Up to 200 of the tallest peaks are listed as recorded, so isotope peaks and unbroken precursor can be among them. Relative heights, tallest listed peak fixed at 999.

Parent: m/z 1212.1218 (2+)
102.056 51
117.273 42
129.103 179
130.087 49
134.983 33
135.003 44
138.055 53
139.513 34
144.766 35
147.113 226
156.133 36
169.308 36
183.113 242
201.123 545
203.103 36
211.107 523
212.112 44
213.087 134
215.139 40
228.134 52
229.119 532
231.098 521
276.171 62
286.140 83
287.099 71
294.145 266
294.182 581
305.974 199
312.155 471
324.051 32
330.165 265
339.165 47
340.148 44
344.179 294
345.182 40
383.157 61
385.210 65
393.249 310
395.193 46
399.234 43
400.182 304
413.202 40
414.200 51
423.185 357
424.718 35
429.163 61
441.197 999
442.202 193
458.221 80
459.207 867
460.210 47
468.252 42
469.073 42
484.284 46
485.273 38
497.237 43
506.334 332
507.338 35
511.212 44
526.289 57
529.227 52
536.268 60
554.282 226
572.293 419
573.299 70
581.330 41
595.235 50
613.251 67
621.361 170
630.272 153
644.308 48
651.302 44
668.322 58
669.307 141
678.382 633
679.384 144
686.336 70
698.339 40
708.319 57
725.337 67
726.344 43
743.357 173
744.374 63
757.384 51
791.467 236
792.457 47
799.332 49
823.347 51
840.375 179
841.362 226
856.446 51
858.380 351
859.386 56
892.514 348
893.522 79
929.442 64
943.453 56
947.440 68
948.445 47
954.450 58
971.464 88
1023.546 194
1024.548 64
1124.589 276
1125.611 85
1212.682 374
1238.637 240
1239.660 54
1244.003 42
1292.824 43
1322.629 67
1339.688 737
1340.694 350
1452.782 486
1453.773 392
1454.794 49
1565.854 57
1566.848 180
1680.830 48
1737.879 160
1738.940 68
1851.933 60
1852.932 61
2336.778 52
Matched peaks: y1 = 147.113 | y2 = 294.182 | y3 = 393.249 | y4 = 506.334 | y5 = 621.361 | y6 = 678.382 | y7 = 791.467 | y8 = 892.514 | y9 = 1023.546 | y10 = 1124.589 | y11 = 1238.637 | y12 = 1339.688 | y13 = 1452.782 | y14 = 1565.854 | y17 = 1851.933 | b2 = 229.119 | b3 = 330.165 | b4 = 459.207 | b5 = 572.293 | b6 = 686.336 | b7 = 743.357 | b8 = 858.380 | b9 = 971.464 | y1-18 = 129.103 | y1-17 = 130.087 | y2-18 = 276.171 | b2-18 = 211.107 | b3-18 = 312.155 | b4-18 = 441.197 | b5-18 = 554.282 | b6-18 = 668.322 | b6-17 = 669.307 | b7-18 = 725.337 | b8-18 = 840.375 | b8-17 = 841.362 | b9-17 = 954.450 | a1 = 102.056 | a2 = 201.123 | int. TE-28 = 203.103 | int. TE-18 = 213.087 | int. IT = 215.139 | int. LN = 228.134 | int. TE = 231.098 | int. GDI = 286.140 | int. NGD = 287.099 | int. TEL = 344.179 | int. GDIV = 385.210 | int. LNGD = 400.182 | int. ELNG = 414.200 | int. TELN = 458.221 | b2-18 iso1 = 212.112 | int. TEL iso1 = 345.182 | b4-18 iso1 = 442.202 | b4 iso1 = 460.210 | y4 iso1 = 507.338 | b5 iso1 = 573.299 | y6 iso1 = 679.384 | b7-18 iso1 = 726.344 | b8 iso1 = 859.386 | y8 iso1 = 893.522 | y9 iso1 = 1024.548 | y12 iso1 = 1340.694 | y13 iso1 = 1453.773 | y17 iso1 = 1852.932
Call: [Acetyl]-SVTELNGDIITNTMTLGDIVFK (90%)
Formula: C106H175N25O37S | Theoretical neutral mass: 2422.2301 Da | Mass error: -0.5 ppm | Stretches of unproven order: S1-V2

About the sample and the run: Sample origin: Homo sapiens. The sample: run type: fraction series; material: kidney cortex biopsy, pooled; fraction: gel slice 23. Peptides were produced with trypsin as the protease. Measurements were performed with Q Exactive HF as the instrument.